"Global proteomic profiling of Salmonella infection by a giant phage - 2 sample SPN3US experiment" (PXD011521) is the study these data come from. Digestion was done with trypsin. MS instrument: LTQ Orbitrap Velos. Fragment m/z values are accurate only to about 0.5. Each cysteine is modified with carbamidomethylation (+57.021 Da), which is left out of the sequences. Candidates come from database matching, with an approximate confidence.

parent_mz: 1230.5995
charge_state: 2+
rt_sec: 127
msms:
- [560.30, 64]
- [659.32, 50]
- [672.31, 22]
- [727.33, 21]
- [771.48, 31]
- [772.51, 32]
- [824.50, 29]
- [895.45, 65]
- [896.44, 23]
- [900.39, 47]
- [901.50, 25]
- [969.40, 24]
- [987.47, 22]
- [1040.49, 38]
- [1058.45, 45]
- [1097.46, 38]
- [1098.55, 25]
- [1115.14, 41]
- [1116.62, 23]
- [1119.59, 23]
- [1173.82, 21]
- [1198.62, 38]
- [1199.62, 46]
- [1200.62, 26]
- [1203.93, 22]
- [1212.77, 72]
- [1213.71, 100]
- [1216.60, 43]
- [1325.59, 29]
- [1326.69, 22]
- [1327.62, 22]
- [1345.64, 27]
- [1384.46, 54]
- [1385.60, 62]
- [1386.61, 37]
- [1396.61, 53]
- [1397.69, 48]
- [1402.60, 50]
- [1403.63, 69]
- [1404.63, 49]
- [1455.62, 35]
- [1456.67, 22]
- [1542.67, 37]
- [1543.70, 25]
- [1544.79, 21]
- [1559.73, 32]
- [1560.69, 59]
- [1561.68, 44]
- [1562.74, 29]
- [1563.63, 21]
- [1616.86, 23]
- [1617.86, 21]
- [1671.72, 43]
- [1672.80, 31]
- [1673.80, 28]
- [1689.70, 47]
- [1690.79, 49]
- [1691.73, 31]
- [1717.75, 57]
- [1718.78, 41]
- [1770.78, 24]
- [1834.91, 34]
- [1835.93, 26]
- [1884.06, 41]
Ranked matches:
1) VDTGSVLVESAGETMNN(-17.03)IVDAVTR (prob. 20%)
2) VDTGSVLVESAGETMN(-17.03)NIVDAVTR (prob. 20%)
3) another sequence or form (prob. 60%)
Same sequence; the site is what is uncertain.
Matched peaks (first sequence): 672.31 is b7, 771.48 is b8, 900.39 is b9, 901.50 is b9 isotope, 969.40 is b10-H2O, 987.47 is b10, 1040.49 is b11-H2O, 1058.45 is b11, 1097.46 is b12-H2O or y10-H2O, 1216.60 is y11, 1345.64 is y12 or b14, 1402.60 is y13, 1560.69 is y15, 1561.68 is y15 isotope, 1689.70 is y16, 1690.79 is y16 isotope, 1770.78 is y17-H2O